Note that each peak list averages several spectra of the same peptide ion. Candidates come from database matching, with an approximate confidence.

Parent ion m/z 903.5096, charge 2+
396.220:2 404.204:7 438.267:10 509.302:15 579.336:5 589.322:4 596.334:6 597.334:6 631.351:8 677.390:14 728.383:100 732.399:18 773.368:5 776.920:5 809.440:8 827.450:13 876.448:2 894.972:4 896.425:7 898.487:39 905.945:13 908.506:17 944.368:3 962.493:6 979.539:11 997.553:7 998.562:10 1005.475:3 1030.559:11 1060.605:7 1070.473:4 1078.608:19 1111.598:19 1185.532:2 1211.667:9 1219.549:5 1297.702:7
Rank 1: GPVIAASVNVAVPQVEQK
Confidence: very strong, 99%
Modified residues: none | Chemical formula: C80H136N22O25 | Calculated monoisotopic mass: 1805.0047 Da | Explained intensity: 72% | Cleavages seen: 10 of 17 | Residues the ladder does not order: G1-V3, I4-A5, P13-V15, E16-K18
Peak identities:
* 396.220 = int(AVPQ)
* 404.204 = y3
* 438.267 = b5
* 509.302 = b6
* 596.334 = b7
* 677.390 = b8-18
* 728.383 = y6
* 776.920 = y15^2
* 809.440 = b9
* 827.450 = y7
* 894.972 = prec-17^2
* 898.487 = y8
* 908.506 = b10
* 979.539 = b11
* 997.553 = y9
* 1060.605 = b12-18
* 1078.608 = b12
* 1111.598 = y10
* 1297.702 = y12

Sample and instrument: Organism: Zea mays. Ion dissociation was performed by CID.